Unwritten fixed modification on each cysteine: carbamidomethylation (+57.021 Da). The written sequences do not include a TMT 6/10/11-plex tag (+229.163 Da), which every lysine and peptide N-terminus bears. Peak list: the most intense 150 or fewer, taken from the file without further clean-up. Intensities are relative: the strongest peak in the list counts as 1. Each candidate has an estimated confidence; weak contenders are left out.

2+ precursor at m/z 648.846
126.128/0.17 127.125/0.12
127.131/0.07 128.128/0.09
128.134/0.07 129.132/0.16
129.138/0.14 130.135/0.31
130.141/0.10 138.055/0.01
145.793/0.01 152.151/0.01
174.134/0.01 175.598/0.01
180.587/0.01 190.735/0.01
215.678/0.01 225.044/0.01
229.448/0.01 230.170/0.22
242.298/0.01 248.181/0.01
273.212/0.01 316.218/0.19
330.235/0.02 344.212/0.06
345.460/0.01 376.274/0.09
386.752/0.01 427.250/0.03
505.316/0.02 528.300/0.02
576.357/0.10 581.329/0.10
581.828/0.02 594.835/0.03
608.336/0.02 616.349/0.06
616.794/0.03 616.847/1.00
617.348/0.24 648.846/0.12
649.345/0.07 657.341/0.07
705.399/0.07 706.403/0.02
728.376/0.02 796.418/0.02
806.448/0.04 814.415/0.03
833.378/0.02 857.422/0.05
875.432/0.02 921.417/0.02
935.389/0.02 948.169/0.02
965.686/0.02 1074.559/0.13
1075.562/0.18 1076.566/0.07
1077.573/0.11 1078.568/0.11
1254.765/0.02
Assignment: NM[+15.9949]TEAEK (prob. 99%)
Modified residues: oxidation on M2
Chemical formula: C48[13C]8H95N11[15N]2O19S
Calculated monoisotopic mass: 1295.6797 Da
Intensity explained: 75%
Bond coverage: 6 of 6
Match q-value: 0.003
Protein: Neutrophil cytosol factor 2 (NCF2, P19878)
Precursor neutral mass: 1295.677 Da
Order not shown by the fragments: none
Annotation: tag reporter (126.128) | tag reporter (127.125) | tag reporter (127.131) | tag reporter (128.128) | tag reporter (128.134) | tag reporter (129.132) | tag reporter (129.138) | tag reporter (130.135) | tag reporter (130.141) | tag ion (230.170) | a1 (316.218) | b1 (344.212) | y1 (376.274) | b2-CH4SO (427.250) | y2 (505.316) | b3-CH4SO (528.300) | y3 (576.357) | p-CH4SO 2+ (616.847) | p-CH4SO 2+ isotope (617.348) | p 2+ (648.846) | p 2+ isotope (649.345) | b4-CH4SO (657.341) | y4 (705.399) | y4 isotope (706.403) | b5-CH4SO (728.376) | y5 (806.448) | b6-CH4SO (857.422) | b6 (921.417)

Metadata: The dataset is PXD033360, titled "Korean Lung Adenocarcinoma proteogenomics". The sample was taken from Homo sapiens. The peptides result from digestion with trypsin. The fragmentation method was HCD, and the measurements were made on Q Exactive.